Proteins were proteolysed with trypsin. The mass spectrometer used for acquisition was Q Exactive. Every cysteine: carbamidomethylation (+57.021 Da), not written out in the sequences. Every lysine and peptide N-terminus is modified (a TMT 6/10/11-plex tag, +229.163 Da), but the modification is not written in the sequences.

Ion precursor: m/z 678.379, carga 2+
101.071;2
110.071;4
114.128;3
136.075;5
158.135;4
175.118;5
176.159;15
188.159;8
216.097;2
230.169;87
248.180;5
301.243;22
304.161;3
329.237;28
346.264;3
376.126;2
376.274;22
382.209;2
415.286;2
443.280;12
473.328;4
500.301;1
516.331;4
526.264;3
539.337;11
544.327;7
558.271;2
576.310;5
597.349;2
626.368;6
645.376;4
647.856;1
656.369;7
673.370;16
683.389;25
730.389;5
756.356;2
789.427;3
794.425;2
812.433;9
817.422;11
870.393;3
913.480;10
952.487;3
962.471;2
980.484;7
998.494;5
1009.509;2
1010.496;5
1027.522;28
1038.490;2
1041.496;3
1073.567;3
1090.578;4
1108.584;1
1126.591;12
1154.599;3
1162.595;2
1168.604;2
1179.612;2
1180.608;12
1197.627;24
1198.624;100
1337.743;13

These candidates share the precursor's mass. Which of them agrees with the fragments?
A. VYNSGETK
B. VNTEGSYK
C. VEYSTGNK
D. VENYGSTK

The answer is B, VNTEGSYK. The b and y ion matches total 4 for A, 14 for B, 4 for C and 4 for D.

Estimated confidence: firm
Fragment matches: Y immonium at 136.08, tag ion at 230.17, a1 at 301.24, b1 at 329.24, y1 at 376.27, a2 at 415.29, b2 at 443.28, a3 at 516.33, y2 at 539.34, b3 at 544.33, y3 at 626.37, a4 at 645.38, b4 at 673.37, y4 at 683.39, b5 at 730.39, a6 at 789.43, y5-18 at 794.43, y5 at 812.43, b6 at 817.42, y6 at 913.48, a7 at 952.49, b7-18 at 962.47, b7 at 980.48, y7-18 at 1009.51, y7-17 at 1010.50, y7 at 1027.52